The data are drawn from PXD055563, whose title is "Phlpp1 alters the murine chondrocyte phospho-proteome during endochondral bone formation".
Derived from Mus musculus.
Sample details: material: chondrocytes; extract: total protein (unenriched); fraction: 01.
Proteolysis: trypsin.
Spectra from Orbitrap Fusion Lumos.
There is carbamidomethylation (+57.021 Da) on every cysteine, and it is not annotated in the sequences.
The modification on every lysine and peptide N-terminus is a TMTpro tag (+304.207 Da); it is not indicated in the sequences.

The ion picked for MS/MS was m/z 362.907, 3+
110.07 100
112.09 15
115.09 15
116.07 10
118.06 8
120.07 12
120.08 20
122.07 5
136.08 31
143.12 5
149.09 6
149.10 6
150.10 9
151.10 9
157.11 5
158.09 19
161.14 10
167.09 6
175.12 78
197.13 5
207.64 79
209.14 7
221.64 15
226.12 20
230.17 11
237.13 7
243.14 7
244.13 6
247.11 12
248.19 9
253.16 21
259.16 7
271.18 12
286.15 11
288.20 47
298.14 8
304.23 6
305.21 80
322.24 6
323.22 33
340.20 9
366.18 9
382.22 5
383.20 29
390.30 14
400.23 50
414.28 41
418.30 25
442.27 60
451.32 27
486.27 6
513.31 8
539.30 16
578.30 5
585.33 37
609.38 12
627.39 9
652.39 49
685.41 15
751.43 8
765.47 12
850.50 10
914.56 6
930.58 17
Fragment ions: 305.21 -> cleaved tag, 175.12 -> y1, 652.39 -> y6-17, 288.20 -> y2, 418.30 -> b1, 226.12 -> int(PGA), 158.09 -> y1-17, 112.09 -> imm R-17, 390.30 -> a1, 271.18 -> y2-17, 513.31 -> y5, 157.11 -> y1-18, 382.22 -> int(RPGA)
Leading candidate: LRPGALR (about even); RLAGPLR (less likely)